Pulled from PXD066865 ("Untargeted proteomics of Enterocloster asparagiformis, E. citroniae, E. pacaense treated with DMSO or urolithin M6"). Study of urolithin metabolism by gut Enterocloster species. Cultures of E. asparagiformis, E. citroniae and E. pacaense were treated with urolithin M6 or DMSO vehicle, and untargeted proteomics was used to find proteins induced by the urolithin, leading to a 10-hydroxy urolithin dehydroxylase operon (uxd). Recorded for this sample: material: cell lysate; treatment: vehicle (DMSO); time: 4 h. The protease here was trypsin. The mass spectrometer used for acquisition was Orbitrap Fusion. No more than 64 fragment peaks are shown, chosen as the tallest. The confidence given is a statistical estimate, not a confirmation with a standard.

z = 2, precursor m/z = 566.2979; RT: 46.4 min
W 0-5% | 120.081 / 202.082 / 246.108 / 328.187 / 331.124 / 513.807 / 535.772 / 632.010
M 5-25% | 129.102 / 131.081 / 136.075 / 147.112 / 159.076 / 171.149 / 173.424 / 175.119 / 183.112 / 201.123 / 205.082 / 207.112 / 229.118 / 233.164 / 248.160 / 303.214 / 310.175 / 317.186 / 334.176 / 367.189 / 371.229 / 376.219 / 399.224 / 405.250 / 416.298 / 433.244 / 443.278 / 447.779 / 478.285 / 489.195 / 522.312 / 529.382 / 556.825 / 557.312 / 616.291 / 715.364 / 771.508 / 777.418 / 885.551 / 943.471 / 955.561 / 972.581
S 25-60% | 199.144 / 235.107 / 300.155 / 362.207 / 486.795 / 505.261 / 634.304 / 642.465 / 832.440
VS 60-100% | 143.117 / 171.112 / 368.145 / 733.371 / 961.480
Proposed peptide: AVEVVEEQTK
Confidence in the match: very strong
Modifications: none | Intensity explained: 55% | Cleavages seen: 8 of 9 | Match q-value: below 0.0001 | Residues the ladder does not order: A1-V2
What each peak is: y1-H2O = 129.102 | a2 = 143.117 | y1 = 147.112 | b2 = 171.112 | int VV-CO = 171.149 | int VV = 199.144 | int VE-CO = 201.123 | int VE = 229.118 | y2 = 248.160 | b3 = 300.155 | int VEV-H2O = 310.175 | int VEV = 328.187 | y6++ = 367.189 | a4 = 371.229 | y3 = 376.219 | b4 = 399.224 | y4 = 505.261 | y5-H2O = 616.291 | y5 = 634.304 | y6-H2O = 715.364 | y6 = 733.371 | y7 = 832.440 | y8-H2O = 943.471 | y8 = 961.480
Further peaks fit a co-eluting peptide: SASNEIIIKR, charge 2, m/z 565.83; its peaks: b2 = 159.076 | y1 = 175.119 | b3 = 246.108 | y2 = 303.214 | y3 = 416.298 | b5 = 489.195 | y4 = 529.382 | y5 = 642.465 | y6 = 771.508 | y7 = 885.551 | y8 = 972.581